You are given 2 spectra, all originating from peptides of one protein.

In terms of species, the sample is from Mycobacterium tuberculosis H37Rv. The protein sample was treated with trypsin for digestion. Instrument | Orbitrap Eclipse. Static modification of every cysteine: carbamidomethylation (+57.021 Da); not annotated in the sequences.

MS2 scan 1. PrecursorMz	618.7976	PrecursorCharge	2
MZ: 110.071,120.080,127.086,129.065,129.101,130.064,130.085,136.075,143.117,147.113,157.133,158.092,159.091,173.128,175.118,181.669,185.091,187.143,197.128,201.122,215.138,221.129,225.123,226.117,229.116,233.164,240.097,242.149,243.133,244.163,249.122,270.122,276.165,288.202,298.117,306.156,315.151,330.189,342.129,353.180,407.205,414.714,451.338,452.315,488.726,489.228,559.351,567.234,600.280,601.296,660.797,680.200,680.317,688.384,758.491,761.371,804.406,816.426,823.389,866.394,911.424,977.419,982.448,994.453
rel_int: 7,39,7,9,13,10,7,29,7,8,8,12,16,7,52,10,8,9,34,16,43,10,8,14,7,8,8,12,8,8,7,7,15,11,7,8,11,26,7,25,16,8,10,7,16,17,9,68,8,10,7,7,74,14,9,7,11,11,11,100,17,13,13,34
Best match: ELQWLCTMR
Assignment confidence: high, 99%
Fragment annotation: {"y1-NH3": 158.092, "imm(W)": 159.091, "y1": 175.118, "a2": 215.138, "b2-H2O": 225.123, "internal-LQ": 242.149, "b2": 243.133, "y2": 306.156, "b3-H2O": 353.180, "y3": 407.205, "y7-H2O^2+": 488.726, "y7-H2O^2+ isotope": 489.228, "y4": 567.234, "y5": 680.317, "y6": 866.394, "y7-NH3": 977.419, "y7": 994.453}

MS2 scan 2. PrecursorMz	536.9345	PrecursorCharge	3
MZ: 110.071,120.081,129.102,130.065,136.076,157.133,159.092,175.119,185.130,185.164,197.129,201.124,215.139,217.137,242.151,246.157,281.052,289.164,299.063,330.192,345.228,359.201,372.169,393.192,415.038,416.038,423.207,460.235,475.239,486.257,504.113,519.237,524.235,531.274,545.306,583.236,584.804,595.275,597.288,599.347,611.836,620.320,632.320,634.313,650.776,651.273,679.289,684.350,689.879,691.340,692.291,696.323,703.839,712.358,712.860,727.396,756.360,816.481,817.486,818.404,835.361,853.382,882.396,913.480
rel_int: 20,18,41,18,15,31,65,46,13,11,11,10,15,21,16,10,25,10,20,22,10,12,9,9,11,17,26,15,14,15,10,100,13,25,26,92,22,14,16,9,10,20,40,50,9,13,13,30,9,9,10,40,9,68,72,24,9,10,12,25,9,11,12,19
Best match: LDKELQWLCTM[Oxidation]R
Assignment confidence: high, 99%
Fragment annotation: {"imm(W)": 159.092, "y1": 175.119, "a2": 201.124, "y3": 423.207, "b4": 486.257, "y4-CH4SO": 519.237, "y4": 583.236, "b9-H2O^2+": 584.804, "b5": 599.347, "y5-CH4SO": 632.320, "y5-NH3": 679.289, "y5": 696.323, "b6": 727.396, "y6-CH4SO": 818.404, "y6": 882.396, "b7": 913.480}

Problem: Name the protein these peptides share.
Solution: Nucleoid-associated protein EspR (espR, P9WJB7).

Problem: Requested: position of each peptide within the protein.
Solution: LDKELQWLCTMR (84-95), ELQWLCTMR (87-95).

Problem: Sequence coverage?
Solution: 12 of 132 amino acid residues (9%).